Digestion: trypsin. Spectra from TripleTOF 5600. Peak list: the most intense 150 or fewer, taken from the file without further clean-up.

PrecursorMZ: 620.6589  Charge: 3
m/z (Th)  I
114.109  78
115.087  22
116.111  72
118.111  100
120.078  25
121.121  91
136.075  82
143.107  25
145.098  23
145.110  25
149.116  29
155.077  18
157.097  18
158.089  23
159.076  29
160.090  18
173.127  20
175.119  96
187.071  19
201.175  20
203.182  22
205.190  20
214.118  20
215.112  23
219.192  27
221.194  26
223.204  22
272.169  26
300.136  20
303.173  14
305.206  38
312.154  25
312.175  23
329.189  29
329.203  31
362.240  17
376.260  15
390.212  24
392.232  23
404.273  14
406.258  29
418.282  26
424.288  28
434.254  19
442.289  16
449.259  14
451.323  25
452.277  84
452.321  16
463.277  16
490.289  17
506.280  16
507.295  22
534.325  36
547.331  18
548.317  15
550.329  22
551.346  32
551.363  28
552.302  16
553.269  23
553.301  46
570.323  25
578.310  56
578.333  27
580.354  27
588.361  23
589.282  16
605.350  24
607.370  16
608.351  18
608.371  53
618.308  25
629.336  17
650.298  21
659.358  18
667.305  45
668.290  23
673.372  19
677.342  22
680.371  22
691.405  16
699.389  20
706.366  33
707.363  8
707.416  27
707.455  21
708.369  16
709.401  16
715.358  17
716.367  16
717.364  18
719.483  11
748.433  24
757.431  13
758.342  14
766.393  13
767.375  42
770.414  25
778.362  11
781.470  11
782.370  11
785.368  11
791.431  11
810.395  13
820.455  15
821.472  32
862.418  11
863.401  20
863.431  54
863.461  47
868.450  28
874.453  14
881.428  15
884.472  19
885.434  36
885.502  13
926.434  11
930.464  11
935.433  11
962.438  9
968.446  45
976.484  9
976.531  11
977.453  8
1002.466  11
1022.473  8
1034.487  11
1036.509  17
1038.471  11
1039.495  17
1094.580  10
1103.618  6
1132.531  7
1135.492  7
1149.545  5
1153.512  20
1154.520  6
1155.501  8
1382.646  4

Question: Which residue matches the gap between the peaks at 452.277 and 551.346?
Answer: With a residue mass of 99.068, valine (V) matches the gap of 99.069.

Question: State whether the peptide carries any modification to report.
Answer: Yes. The peptide carries the following: an iTRAQ 8-plex tag on the N-terminus.

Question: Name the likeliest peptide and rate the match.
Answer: (itraq8)-FVGVNASDVNYSAGR
Match probability: 0.99

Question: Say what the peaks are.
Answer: 114.109 = reporter, 116.111 = reporter, 118.111 = reporter, 121.121 = reporter, 136.075 = imm Y, 158.089 = y1-NH3, 175.119 = y1, 215.112 = y2-NH3, 303.173 = y3, 390.212 = y4, 424.288 = a1, 452.277 = b1, 551.346 = b2, 553.269 = y5, 608.371 = b3, 650.298 = y6-NH3, 667.305 = y6, 766.393 = y7, 821.472 = b5, 863.401 = y8-H2O, 881.428 = y8, 968.446 = y9, 1039.495 = y10, 1094.580 = b8, 1135.492 = y11-H2O, 1153.512 = y11, 1154.520 = y11 M+1

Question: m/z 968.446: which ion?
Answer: m/z 968.446 is due to y9, that is, the last 9 residues (SDVNYSAGR), charge 1+.

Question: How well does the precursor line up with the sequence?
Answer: Compared with the calculated m/z (620.6566), the error amounts to +3.7 ppm.

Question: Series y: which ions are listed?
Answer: y1, y3, y4, y5, y6, y7, y8, y9, y10 and y11.

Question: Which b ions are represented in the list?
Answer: b1, b2, b3, b5 and b8.